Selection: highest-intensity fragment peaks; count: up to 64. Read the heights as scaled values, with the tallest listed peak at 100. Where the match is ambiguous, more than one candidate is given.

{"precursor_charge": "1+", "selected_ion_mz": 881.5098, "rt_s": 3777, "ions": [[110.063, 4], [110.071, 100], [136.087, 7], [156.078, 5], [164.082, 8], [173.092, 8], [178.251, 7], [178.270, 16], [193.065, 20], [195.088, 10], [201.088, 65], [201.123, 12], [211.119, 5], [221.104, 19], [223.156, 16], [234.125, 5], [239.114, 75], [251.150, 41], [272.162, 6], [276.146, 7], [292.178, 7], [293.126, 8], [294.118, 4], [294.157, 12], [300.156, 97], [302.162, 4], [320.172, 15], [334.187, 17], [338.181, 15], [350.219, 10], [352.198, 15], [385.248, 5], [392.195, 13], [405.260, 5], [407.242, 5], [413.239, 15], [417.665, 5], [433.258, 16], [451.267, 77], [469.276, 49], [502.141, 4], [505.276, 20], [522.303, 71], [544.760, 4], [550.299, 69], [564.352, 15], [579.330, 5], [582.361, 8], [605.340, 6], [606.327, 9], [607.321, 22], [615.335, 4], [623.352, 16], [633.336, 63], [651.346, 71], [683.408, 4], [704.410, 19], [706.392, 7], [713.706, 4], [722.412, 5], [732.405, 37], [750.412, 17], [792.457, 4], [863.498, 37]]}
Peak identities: 110.071 = imm(H) | 300.156 = b3 | 451.267 = y4-H2O | 239.114 = int HT | 522.303 = a5 | 651.346 = b6 | 550.299 = b5 | 201.088 = b2 | 633.336 = b6-H2O | 469.276 = y4 | 251.150 = int LH | 863.498 = precursor-H2O | 732.405 = b7-H2O | 221.104 = int HT-H2O | 334.187 = int LHT-H2O | 750.412 = b7 | 223.156 = int LH-CO | 623.352 = a6 | 413.239 = b4 | 352.198 = int LHT | 320.172 = int HTV-H2O | 338.181 = int HTV | 564.352 = y5-H2O | 201.123 = int TV | 350.219 = int VLH | 582.361 = y5 | 173.092 = a2 | 272.162 = a3 | 211.119 = int HT-CO | 792.457 = y7-H2O
Top candidate: AEVLHTVL
Confidence in the match: 0.90
Other possibilities: THLVAEVI (confidence 0.05)
Different peptides fit this precursor.
Formula: C40H68N10O12 | Calculated mass: 880.5018 Da | Intensity explained: 79% | Bond coverage: 6 of 7 | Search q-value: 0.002 | From protein: Cytoplasmic tRNA 2-thiolation protein 1 (CTU1, Q7Z7A3) | Residues: 36-43 | Order not fixed by the main ion series: A1-E2

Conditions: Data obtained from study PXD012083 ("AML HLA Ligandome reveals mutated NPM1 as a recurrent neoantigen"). The sample material stems from Homo sapiens. The spectra come from peptides that were not subjected to protease digestion. Fragmentation was done with HCD.